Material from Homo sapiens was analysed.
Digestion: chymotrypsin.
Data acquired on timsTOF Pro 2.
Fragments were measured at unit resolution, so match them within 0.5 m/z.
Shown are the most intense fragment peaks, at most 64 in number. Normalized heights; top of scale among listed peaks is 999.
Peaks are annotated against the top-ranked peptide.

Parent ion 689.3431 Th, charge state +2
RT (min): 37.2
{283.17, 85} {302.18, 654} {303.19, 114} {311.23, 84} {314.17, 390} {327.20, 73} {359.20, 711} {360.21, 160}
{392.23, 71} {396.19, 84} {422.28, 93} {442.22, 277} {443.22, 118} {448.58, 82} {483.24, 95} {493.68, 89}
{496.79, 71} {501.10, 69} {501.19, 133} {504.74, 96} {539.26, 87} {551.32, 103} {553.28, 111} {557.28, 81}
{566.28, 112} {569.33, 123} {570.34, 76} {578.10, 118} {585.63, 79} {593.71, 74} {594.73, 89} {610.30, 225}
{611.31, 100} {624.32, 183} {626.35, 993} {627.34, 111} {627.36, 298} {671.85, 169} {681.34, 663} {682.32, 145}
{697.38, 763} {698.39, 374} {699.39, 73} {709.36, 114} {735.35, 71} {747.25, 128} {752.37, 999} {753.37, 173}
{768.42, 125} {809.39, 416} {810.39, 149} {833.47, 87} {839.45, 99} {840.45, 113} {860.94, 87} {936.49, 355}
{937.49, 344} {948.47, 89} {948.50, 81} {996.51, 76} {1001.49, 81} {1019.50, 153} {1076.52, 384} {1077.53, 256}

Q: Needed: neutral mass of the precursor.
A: Using (m/z − 1.00728) × 2, the mass is 1376.672 Da.

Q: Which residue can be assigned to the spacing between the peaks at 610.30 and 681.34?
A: Difference 71.04, in line with alanine (A) (residue mass 71.04).

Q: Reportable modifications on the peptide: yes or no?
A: Negative.

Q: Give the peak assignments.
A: {"302.18": "y2 +PW", "359.20": "y3 +G", "569.33": "y5 +PL", "626.35": "y6 +G", "697.38": "y7 +A", "768.42": "y8 +A", "839.45": "y9 +A", "936.49": "y10 +P", "327.20": "b4", "442.22": "b5 +D", "539.26": "b6 +P", "610.30": "b7 +A", "681.34": "b8 +A", "752.37": "b9 +A", "809.39": "b10 +G", "1019.50": "b12 +PL", "1076.52": "b13 +G", "551.32": "y5-H2O", "735.35": "b9-NH3", "1001.49": "b12-H2O", "360.21": "y3 iso1", "611.31": "b7 iso1", "627.34": "y6 iso1", "682.32": "b8 iso1", "698.39": "y7 iso1", "753.37": "b9 iso1", "810.39": "b10 iso1", "1077.53": "b13 iso1"}

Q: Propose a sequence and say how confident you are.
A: GAPTDPAAAGPLGPW (99%)

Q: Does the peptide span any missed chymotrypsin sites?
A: Yes, 1; the enzyme did not cut after L12.

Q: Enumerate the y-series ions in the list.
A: y2, y3, y5, y6, y7, y8, y9 and y10.

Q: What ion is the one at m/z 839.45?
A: Identity of m/z 839.45: y9 - the last 9 residues (AAAGPLGPW), charge 1+.